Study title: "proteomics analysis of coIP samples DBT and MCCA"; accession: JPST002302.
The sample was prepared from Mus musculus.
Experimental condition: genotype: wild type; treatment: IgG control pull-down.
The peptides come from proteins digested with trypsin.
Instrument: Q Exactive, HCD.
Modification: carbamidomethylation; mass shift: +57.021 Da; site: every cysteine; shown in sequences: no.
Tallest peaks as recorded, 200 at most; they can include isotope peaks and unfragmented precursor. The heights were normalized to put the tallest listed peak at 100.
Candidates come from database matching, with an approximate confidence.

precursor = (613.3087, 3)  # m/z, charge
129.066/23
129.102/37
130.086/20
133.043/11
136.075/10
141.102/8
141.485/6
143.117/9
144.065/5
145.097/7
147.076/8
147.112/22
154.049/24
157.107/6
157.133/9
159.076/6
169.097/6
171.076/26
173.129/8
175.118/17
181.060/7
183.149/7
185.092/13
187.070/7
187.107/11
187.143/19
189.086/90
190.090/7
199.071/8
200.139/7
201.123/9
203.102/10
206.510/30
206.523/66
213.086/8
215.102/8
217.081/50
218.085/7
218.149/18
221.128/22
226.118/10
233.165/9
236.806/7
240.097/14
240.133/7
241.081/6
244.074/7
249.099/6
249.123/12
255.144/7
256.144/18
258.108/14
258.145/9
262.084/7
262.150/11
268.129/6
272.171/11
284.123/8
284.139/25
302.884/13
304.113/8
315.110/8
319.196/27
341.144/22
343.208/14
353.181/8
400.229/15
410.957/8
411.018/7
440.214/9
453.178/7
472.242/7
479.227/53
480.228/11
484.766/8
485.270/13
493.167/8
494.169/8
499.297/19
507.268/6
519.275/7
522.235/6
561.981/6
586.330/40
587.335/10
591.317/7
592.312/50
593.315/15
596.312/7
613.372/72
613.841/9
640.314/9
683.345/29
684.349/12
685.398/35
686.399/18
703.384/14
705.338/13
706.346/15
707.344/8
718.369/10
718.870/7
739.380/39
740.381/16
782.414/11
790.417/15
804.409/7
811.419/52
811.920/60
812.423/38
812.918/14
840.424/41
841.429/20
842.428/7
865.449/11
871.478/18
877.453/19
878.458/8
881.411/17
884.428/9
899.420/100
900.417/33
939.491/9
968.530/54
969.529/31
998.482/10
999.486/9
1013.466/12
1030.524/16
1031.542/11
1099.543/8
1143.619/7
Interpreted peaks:
| m/z | ion |
|---|---|
| 147.112 | y1 |
| 218.149 | y2 |
| 319.196 | y3 |
| 479.227 | y4 |
| 592.312 | y5 |
| 739.380 | y6 |
| 840.424 | y7 |
| 939.491 | y8 |
| 640.314 | y12++ |
| 718.369 | y13++ |
| 811.419 | y15++ |
| 217.081 | b2 |
| 304.113 | b3 |
| 899.420 | b9 |
| 998.482 | b10 |
| 1099.543 | b11 |
| 129.102 | y1-H2O |
| 130.086 | y1-NH3 |
| 200.139 | y2-H2O |
| 201.123 | y2-NH3 |
| 199.071 | b2-H2O |
| 881.411 | b9-H2O |
| 189.086 | a2 |
| 226.118 | int. PGA |
| 341.144 | int. PGAD |
| 343.208 | int. SVR |
| 440.214 | int. PGADV |
| 522.235 | int. TFIC |
| 133.043 | immonium C(cam) |
| 190.090 | a2 isotope |
| 218.085 | b2 isotope |
| 480.228 | y4 isotope |
| 593.315 | y5 isotope |
| 718.870 | y13++ isotope |
| 740.381 | y6 isotope |
| 811.920 | y15++ isotope |
| 812.423 | y15++ 2nd isotope |
| 812.918 | y15++ 3rd isotope |
| 841.429 | y7 isotope |
| 842.428 | y7 2nd isotope |
| 900.417 | b9 isotope |
| 999.486 | b10 isotope |
Best match: SQ[+0.9840]SVRPGADVTFICTAK
Probability correct: 0.98
Not ruled out: nothing close
Precursor mass error: +0.1 ppm
Share of listed intensity explained: 45%
Backbone bonds with an ion: 12 of 16
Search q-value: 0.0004
Organism: Mus musculus
Stretches of unproven order: S1-Q2, P6-D9